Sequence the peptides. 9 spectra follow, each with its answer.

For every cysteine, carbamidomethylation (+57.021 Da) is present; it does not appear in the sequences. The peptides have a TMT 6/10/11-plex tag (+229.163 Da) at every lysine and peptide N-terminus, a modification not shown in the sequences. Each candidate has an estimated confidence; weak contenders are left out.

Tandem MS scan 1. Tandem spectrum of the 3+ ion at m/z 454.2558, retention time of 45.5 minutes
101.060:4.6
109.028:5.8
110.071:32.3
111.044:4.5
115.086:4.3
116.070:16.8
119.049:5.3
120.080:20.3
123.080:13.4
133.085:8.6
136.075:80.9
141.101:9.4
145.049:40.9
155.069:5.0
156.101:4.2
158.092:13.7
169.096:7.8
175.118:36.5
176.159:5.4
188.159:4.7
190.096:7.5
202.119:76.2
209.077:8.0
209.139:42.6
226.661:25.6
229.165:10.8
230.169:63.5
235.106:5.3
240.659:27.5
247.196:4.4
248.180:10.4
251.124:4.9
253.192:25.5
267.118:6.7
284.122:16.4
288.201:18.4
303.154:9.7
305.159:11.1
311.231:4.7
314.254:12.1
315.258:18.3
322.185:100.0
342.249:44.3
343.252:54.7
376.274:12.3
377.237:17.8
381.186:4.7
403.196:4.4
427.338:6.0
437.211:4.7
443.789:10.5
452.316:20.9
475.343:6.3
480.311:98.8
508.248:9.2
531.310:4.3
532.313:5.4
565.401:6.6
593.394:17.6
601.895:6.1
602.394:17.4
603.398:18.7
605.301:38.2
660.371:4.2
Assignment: LHLYPADFR, probability 0.99
Peak annotations: 110.071 = imm(H), 120.080 = imm(F), 136.075 = imm(Y), 141.101 = int. PA-CO, 158.092 = y1-NH3, 169.096 = int. PA, 175.118 = y1, 230.169 = cleaved tag, 240.659 = b2^2, 284.122 = int. PAD, 303.154 = y5^2, 305.159 = y2-NH3, 315.258 = a1, 322.185 = y2, 343.252 = b1, 437.211 = y3, 452.316 = a2, 480.311 = b2, 508.248 = y4, 565.401 = a3, 593.394 = b3, 605.301 = y5

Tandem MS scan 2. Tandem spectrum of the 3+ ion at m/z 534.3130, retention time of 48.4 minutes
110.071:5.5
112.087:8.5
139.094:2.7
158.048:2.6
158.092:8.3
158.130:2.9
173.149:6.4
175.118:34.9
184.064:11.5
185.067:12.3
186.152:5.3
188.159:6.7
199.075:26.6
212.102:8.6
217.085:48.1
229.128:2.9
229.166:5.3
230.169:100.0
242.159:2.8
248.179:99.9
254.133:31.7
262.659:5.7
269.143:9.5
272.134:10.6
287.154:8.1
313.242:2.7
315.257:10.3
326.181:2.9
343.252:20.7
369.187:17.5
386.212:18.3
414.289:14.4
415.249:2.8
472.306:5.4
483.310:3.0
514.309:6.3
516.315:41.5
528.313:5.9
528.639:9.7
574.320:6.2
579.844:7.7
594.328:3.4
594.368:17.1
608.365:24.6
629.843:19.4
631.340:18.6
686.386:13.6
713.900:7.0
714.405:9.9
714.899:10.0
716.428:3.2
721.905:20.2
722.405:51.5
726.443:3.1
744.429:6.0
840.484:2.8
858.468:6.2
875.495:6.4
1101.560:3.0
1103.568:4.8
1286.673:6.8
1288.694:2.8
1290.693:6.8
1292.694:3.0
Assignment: LACGLNKPNR, probability 0.99
Peak annotations: 112.087 = imm(R-NH3), 158.092 = y1-NH3, 175.118 = y1, 230.169 = cleaved tag, 272.134 = y2-NH3, 315.257 = a1, 343.252 = b1, 369.187 = y3-NH3, 386.212 = y3, 414.289 = b2, 514.309 = y7^2, 528.313 = p-H2O^3, 528.639 = p-NH3^3, 574.320 = b3, 594.328 = y8^2, 608.365 = b7^2, 629.843 = y9^2, 631.340 = b4, 716.428 = a5, 726.443 = y4-NH3, 744.429 = b5, 840.484 = y5-NH3, 858.468 = b6

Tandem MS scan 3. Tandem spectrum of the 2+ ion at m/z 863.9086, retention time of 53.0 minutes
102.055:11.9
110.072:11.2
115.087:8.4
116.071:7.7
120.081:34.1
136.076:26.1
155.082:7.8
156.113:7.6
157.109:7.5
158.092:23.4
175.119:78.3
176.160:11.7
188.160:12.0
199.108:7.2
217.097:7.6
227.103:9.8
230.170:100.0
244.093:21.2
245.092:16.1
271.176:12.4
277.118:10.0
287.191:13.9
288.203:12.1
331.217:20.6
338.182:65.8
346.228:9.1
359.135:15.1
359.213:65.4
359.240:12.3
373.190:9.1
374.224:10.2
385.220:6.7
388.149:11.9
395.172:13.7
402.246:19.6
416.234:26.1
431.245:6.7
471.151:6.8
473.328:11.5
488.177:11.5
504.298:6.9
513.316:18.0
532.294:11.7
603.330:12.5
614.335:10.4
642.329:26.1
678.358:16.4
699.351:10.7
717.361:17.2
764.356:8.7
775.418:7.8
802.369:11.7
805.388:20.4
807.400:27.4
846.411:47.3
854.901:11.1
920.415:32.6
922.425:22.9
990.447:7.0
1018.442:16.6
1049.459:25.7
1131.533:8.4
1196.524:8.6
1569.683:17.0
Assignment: GSGTASDDEFENLR, probability 0.99
Peak annotations: 102.055 = imm(E), 120.081 = imm(F), 157.109 = y1-H2O, 158.092 = y1-NH3, 175.119 = y1, 230.170 = cleaved tag, 271.176 = y2-NH3, 287.191 = b1, 288.203 = y2, 346.228 = a2, 374.224 = b2, 385.220 = y3-NH3, 402.246 = y3, 431.245 = b3, 504.298 = a4, 532.294 = b4, 603.330 = b5, 678.358 = y5, 805.388 = b7, 807.400 = y6, 854.901 = p-H2O^2, 920.415 = b8, 922.425 = y7, 1049.459 = b9, 1196.524 = b10

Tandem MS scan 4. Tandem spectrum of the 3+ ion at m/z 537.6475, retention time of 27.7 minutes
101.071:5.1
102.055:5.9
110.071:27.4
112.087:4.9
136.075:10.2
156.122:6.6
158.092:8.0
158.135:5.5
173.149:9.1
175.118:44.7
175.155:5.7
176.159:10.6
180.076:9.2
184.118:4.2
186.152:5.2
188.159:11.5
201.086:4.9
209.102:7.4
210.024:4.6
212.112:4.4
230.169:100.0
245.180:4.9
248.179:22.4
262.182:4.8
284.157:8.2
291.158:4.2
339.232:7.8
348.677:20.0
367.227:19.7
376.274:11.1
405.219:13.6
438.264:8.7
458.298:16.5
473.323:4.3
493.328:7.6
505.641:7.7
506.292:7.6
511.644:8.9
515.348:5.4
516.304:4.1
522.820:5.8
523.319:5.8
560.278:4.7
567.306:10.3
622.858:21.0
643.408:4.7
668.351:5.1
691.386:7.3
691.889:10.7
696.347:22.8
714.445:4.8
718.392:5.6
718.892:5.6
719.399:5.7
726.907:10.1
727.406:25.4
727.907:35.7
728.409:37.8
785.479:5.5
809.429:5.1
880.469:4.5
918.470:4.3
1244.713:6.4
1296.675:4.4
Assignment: HAEELAAQKR, probability 0.99
Peak annotations: 101.071 = imm(Q), 102.055 = imm(E), 110.071 = imm(H), 112.087 = imm(R-NH3), 158.092 = y1-NH3, 175.118 = y1, 184.118 = b1^2, 230.169 = cleaved tag, 284.157 = b3^2, 339.232 = a1, 348.677 = b4^2, 367.227 = b1, 405.219 = b5^2, 438.264 = b2, 458.298 = y6^2, 515.348 = y2-NH3, 522.820 = y7^2, 523.319 = y7^2 isotope, 567.306 = b3, 622.858 = y9^2, 643.408 = y3-NH3, 668.351 = a4, 696.347 = b4, 714.445 = y4-NH3, 785.479 = y5-NH3, 809.429 = b5, 880.469 = b6, 1244.713 = y9

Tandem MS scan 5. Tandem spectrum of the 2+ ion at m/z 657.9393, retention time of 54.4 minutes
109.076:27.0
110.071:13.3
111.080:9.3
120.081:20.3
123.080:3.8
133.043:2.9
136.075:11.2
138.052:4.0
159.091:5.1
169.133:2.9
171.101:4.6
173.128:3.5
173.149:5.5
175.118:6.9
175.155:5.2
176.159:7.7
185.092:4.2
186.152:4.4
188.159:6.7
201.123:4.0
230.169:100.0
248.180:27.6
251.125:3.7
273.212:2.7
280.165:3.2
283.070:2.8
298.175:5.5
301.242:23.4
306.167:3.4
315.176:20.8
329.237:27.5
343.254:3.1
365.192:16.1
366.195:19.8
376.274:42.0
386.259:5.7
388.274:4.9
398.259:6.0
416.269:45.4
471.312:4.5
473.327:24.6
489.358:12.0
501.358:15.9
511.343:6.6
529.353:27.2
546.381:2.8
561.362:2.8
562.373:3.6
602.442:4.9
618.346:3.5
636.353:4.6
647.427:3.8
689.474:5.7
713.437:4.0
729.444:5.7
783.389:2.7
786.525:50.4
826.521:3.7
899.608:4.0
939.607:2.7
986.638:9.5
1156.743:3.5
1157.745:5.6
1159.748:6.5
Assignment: VSIPSLIK, probability 0.99
Peak annotations: 173.128 = int. SI-CO, 185.092 = int. PS, 201.123 = int. SI, 230.169 = cleaved tag, 280.165 = int. SIP-H2O, 298.175 = int. SIP, 301.242 = a1, 329.237 = b1, 376.274 = y1, 388.274 = a2, 398.259 = b2-H2O, 416.269 = b2, 489.358 = y2, 501.358 = a3, 511.343 = b3-H2O, 529.353 = b3, 602.442 = y3, 689.474 = y4, 713.437 = b5, 786.525 = y5, 826.521 = b6, 899.608 = y6, 939.607 = b7, 986.638 = y7

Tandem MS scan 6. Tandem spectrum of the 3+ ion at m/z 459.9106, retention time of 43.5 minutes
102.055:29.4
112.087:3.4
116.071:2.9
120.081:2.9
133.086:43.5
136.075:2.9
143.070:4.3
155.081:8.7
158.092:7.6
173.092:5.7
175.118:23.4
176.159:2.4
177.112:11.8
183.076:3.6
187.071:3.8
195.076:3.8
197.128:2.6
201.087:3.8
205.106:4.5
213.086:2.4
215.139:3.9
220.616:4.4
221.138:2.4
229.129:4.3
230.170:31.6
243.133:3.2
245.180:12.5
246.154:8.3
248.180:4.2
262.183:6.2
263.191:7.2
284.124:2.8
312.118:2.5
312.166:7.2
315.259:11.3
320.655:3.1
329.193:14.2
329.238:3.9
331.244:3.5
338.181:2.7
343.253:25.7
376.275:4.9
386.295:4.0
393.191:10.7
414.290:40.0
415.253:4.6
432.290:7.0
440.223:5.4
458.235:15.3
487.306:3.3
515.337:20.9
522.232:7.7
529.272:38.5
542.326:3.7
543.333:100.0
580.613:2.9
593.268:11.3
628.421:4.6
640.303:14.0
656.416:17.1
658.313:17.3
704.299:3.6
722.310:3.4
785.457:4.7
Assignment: IAEIEAEM[+15.9949]AR, probability 0.99
Peak annotations: 102.055 = imm(E), 112.087 = imm(R-NH3), 158.092 = y1-NH3, 173.092 = int. AE-CO, 175.118 = y1, 183.076 = int. AE-H2O, 201.087 = int. AE, 215.139 = int. EI-CO, 229.129 = y2-NH3, 230.170 = cleaved tag, 243.133 = int. EI, 246.154 = y2, 315.259 = a1, 329.193 = y3-CH4SO, 343.253 = b1, 386.295 = a2, 393.191 = y3, 414.290 = b2, 458.235 = y4-CH4SO, 515.337 = a3, 522.232 = y4, 529.272 = y5-CH4SO, 543.333 = b3, 593.268 = y5, 628.421 = a4, 656.416 = b4, 658.313 = y6-CH4SO, 704.299 = y6-H2O, 722.310 = y6, 785.457 = b5

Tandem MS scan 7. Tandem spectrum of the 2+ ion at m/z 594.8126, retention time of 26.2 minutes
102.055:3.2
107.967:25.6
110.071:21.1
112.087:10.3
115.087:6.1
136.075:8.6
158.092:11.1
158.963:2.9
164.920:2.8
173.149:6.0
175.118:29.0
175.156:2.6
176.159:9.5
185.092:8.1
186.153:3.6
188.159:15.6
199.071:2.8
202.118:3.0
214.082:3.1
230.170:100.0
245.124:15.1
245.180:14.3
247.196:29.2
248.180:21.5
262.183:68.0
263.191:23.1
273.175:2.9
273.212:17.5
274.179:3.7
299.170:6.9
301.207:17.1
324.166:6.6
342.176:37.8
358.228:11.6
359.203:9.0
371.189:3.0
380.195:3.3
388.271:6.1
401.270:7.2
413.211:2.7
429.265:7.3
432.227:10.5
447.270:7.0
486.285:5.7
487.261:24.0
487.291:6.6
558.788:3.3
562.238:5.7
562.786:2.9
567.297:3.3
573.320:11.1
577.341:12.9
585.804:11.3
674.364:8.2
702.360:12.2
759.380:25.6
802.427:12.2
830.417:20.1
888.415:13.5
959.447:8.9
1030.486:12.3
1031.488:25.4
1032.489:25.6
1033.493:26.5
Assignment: AGAGSEGAPSR, probability 0.99
Peak annotations: 102.055 = imm(E), 112.087 = imm(R-NH3), 158.092 = y1-NH3, 175.118 = y1, 230.170 = cleaved tag, 245.124 = y2-NH3, 273.212 = a1, 301.207 = b1, 342.176 = y3-NH3, 358.228 = b2, 359.203 = y3, 401.270 = a3, 413.211 = y4-NH3, 429.265 = b3, 486.285 = b4, 487.261 = y5, 573.320 = b5, 585.804 = p-H2O^2, 674.364 = a6, 702.360 = b6, 759.380 = b7, 802.427 = a8, 830.417 = b8, 888.415 = y10

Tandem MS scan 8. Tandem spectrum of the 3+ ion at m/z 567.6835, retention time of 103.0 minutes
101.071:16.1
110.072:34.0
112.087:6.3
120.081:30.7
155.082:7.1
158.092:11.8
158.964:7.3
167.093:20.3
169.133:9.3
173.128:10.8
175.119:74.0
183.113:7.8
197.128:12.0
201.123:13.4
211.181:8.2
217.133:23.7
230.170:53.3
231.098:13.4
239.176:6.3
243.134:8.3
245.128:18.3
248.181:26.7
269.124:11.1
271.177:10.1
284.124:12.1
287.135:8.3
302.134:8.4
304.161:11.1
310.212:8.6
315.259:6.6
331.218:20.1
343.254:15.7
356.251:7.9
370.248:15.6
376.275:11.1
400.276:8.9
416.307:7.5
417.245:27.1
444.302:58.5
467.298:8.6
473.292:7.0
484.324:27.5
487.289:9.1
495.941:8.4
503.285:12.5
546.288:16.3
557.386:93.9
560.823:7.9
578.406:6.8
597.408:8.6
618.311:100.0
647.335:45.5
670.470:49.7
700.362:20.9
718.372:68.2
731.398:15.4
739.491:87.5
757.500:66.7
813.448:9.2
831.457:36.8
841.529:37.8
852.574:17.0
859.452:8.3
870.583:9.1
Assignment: TLLLSLLATEIER, probability 0.99
Peak annotations: 112.087 = imm(R-NH3), 158.092 = y1-NH3, 173.128 = int. LS-CO, 175.119 = y1, 183.113 = int. LS-H2O, 201.123 = int. LS, 230.170 = cleaved tag, 231.098 = int. TE, 243.134 = int. EI, 284.124 = int. ATE-H2O, 287.135 = y2-NH3, 302.134 = int. ATE, 304.161 = y2, 331.218 = b1, 416.307 = a2, 417.245 = y3, 444.302 = b2, 546.288 = y4, 557.386 = b3, 647.335 = y5, 670.470 = b4, 700.362 = y6-H2O, 718.372 = y6, 739.491 = b5-H2O, 757.500 = b5, 813.448 = y7-H2O, 831.457 = y7, 852.574 = b6-H2O, 870.583 = b6

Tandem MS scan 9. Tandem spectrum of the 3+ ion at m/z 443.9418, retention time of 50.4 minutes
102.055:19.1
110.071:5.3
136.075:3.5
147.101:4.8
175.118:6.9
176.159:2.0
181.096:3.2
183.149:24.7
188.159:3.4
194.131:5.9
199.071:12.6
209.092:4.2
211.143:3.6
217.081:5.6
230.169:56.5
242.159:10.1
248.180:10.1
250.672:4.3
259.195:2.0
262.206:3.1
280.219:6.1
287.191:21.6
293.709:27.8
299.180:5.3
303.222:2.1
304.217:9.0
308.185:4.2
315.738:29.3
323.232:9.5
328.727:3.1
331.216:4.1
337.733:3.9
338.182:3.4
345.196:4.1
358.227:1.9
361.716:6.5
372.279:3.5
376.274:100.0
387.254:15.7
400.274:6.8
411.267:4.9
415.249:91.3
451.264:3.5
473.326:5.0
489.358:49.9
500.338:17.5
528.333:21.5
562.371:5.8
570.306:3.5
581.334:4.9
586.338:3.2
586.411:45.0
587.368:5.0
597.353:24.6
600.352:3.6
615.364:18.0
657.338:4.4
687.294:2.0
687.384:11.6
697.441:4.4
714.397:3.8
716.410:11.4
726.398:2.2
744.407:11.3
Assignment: GQISEPLK, probability 0.99
Peak annotations: 102.055 = imm(E), 183.149 = int. PL-CO, 199.071 = int. SE-H2O, 211.143 = int. PL, 217.081 = int. SE, 230.169 = cleaved tag, 259.195 = a1, 287.191 = b1, 293.709 = y3^2, 358.227 = y4^2, 376.274 = y1, 387.254 = a2, 415.249 = b2, 489.358 = y2, 500.338 = a3, 528.333 = b3, 586.411 = y3, 587.368 = a4, 597.353 = b4-H2O, 615.364 = b4, 697.441 = y4-H2O, 716.410 = a5, 726.398 = b5-H2O, 744.407 = b5

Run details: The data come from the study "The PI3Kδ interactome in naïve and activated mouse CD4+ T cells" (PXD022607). organism=Mus musculus. Streptavidin pull-down of p110δ-AviTag or control from lysates; in-gel trypsin digestion; TMT10plex labelling; high-pH reversed-phase fractionation; nLC-MS/MS on Q Exactive Plus with HCD. Recorded for this sample: material: CD4+ T cell blasts; extract: streptavidin affinity purification; mixed: p110δ-AviTag vs control pull-down, unstimulated vs TCR-stimulated. Cleaved with trypsin. Spectra were recorded on Q Exactive Plus using HCD fragmentation.